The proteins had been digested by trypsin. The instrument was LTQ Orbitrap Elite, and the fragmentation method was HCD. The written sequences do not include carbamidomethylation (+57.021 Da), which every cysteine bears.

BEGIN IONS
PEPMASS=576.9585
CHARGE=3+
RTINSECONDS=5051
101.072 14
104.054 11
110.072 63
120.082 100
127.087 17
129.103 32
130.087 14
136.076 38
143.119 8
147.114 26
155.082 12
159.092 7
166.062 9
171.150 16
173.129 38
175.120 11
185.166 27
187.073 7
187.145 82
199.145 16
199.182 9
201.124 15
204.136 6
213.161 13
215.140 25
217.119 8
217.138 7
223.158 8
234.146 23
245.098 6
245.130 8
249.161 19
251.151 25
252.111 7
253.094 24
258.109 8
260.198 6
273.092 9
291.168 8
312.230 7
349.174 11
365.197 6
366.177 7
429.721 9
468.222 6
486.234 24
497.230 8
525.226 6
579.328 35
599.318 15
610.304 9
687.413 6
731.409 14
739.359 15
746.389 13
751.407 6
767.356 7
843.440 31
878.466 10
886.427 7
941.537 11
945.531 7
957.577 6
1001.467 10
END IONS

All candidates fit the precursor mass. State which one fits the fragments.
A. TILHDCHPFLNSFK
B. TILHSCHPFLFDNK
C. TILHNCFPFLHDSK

C
Counting the matched b and y ions gives 2 for A, 2 for B and 11 for C.

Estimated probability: 99%
Fragment matches: 147.114 -> y1 +K, 234.146 -> y2 +S, 349.174 -> y3 +D, 486.234 -> y4 +H, 599.318 -> y5 +L, 746.389 -> y6 +F, 843.440 -> y7 +P, 215.140 -> b2 +TI, 579.328 -> b5 +LHN, 739.359 -> b6 +C, 886.427 -> b7 +F, 129.103 -> y1-18, 130.087 -> y1-17, 217.119 -> y2-17, 468.222 -> y4-18, 187.145 -> a2, 223.158 -> int. LH-28, 245.130 -> int. FP, 251.151 -> int. LH, 252.111 -> int. HN, 253.094 -> int. HD, 365.197 -> int. LHN, 366.177 -> int. LHD, 525.226 -> int. LHNC, 610.304 -> int. PFLHD, 110.072 -> imm H, 120.082 -> imm F